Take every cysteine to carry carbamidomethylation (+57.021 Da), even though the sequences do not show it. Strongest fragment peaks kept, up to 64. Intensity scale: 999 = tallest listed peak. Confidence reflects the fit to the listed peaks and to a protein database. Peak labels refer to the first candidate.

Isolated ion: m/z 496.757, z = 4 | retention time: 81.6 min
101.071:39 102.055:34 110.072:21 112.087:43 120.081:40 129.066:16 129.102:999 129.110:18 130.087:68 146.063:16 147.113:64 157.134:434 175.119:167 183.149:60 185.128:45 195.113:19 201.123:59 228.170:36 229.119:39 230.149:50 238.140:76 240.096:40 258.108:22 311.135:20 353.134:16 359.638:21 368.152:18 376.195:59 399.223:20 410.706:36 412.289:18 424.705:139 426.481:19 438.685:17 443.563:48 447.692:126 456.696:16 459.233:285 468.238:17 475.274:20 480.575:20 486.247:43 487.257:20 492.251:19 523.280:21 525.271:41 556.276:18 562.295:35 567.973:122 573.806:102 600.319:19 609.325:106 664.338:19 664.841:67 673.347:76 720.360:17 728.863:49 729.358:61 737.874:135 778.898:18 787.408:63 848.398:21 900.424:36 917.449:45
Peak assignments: 175.119 y1 +R, 130.087 y3^3 +GR, 475.274 y4 +S, 238.140 y4^2, 376.195 y6^2 +FE, 185.128 b2 +AI, 412.289 b4 +KV, 410.706 y7-98^2, 459.233 y8-98^2, 523.280 y9-98^2, 573.806 y10-98^2, 609.325 y11-98^2, 673.347 y12-98^2, 737.874 y13-98^2, 787.408 y14-98^2, 157.134 a2, 492.251 precursor-18^4, 201.123 internal VE-28, 228.170 internal KV, 229.119 internal VE, 230.149 internal TK, 240.096 internal EQ-18, 258.108 internal EQ, 101.071 Q immonium, 102.055 E immonium, 112.087 R-17 immonium, 120.081 F immonium
Call: AIKVEQATKPS[+79.9663]FESGRR
Probability: 0.99
Mods: phosphorylation on S11
Formula: C82H139N26O29P
Theoretical neutral mass: 1982.9939 Da
Protein match: RNA-binding motif protein, X chromosome (RBMX, P38159)
Order taken from the database: A1-I2, K3-V4, E5-S11, F12-E13, G15-R16

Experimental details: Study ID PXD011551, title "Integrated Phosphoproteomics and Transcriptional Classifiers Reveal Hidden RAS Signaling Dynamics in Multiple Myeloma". The sample was sourced from Homo sapiens. Recorded for this sample: health: multiple myeloma; strain: AMO-1; extract: phosphopeptide enrichment (Fe3+-IMAC). Peptides were generated by digestion with trypsin. The fragmentation method was HCD, and the measurements were made on Q Exactive Plus.